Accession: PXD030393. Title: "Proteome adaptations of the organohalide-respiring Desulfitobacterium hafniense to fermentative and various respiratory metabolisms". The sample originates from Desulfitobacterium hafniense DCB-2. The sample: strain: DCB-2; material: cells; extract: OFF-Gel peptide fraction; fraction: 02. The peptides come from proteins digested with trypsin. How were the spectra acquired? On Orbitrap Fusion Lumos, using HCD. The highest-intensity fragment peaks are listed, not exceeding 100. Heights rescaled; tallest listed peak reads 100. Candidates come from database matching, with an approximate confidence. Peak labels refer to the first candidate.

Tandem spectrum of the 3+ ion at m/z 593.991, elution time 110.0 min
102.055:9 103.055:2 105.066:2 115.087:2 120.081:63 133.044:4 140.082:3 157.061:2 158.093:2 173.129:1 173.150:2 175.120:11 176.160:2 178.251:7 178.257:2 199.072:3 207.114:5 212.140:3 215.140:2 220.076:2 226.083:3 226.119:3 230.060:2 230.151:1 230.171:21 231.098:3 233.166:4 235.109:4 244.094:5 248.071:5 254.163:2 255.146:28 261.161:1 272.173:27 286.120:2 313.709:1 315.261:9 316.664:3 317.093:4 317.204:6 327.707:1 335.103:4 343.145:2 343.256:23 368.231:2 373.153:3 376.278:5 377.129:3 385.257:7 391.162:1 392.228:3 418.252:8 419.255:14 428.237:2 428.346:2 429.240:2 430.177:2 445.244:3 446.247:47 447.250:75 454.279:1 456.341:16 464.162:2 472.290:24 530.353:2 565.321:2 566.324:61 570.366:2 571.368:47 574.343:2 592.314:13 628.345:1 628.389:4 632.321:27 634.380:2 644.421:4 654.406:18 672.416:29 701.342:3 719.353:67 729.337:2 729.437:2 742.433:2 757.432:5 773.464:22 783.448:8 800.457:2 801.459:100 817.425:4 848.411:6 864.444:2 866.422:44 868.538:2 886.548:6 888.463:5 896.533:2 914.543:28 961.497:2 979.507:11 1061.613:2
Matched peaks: 801.459: b5, 719.353: y6, 120.081: imm. F, 571.368: b3, 866.422: y7, 672.416: b4, 914.543: b6, 255.146: y2-NH3, 272.173: y2, 632.321: y5, 472.290: y4, 343.256: b1, 773.464: a5, 230.171: intact tag, 654.406: b4-H2O, 456.341: b2, 175.120: y1, 979.507: y8, 102.055: imm. E, 315.261: a1, 783.448: b5-H2O, 385.257: y3, 886.548: a6, 848.411: y7-H2O, 248.071: internal-SC(cam), 207.114: internal-FS-CO, 335.103: internal-SC(cam)S, 644.421: a4, 133.044: imm. C(cam), 233.166: internal-LF-CO, 317.093: internal-SC(cam)S-H2O, 235.109: internal-FS, 231.098: internal-TE, 316.664: y5^2, 701.342: y6-H2O, 158.093: y1-NH3, 220.076: internal-SC(cam)-CO, 368.231: y3-NH3, 428.346: a2, 961.497: y8-H2O, 254.163: y2-H2O, 1061.613: b7, 896.533: b6-H2O, 230.060: internal-SC(cam)-H2O, 454.279: y4-H2O, 261.161: internal-LF
Top hit: (tmt)-IIDTELFSC(cam)SLPR [almost certain, 99%]
Calculated monoisotopic mass: 1778.9440 Da
Intensity explained: 68%
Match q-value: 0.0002
Protein match: Uncharacterized protein (Dhaf_0589, B8FV09)
Taxon: Desulfitobacterium hafniense
Measured neutral mass: 1778.951 Da
Order not shown by the fragments: none